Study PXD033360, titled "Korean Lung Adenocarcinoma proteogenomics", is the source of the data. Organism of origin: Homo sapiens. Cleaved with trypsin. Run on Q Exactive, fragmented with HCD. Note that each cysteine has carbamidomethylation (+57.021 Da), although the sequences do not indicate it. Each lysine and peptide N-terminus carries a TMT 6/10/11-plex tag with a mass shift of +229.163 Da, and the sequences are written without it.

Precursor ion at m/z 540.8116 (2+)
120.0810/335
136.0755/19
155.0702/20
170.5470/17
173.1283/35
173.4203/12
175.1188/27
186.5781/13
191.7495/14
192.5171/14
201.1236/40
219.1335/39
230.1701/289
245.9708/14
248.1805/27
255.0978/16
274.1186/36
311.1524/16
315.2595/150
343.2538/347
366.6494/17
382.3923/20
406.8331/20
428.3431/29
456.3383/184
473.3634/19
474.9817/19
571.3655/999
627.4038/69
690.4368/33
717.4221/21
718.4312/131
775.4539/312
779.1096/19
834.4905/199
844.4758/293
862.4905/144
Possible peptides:
  LLDFGSLS (prob. 98%)
Modifications: only the fixed ones
Elemental formula: C47[13C]4H82N9[15N]O15
Theoretical neutral mass: 1079.6066 Da
Mass error: +1.9 ppm
Matched intensity: 88%
Cleavages seen: 6 of 7
Cleavage: one end was not made by the enzyme
Order not fixed by the main ion series: L7-S8
What each peak is: 219.1335 is y2; 343.2538 is b1; 456.3383 is b2; 571.3655 is b3; 718.4312 is b4; 775.4539 is b5; 862.4905 is b6; 201.1236 is y2-H2O; 844.4758 is b6-H2O; 315.2595 is a1; 428.3431 is a2; 690.4368 is a4; 834.4905 is a6; 120.0810 is immonium F; 230.1701 is whole tag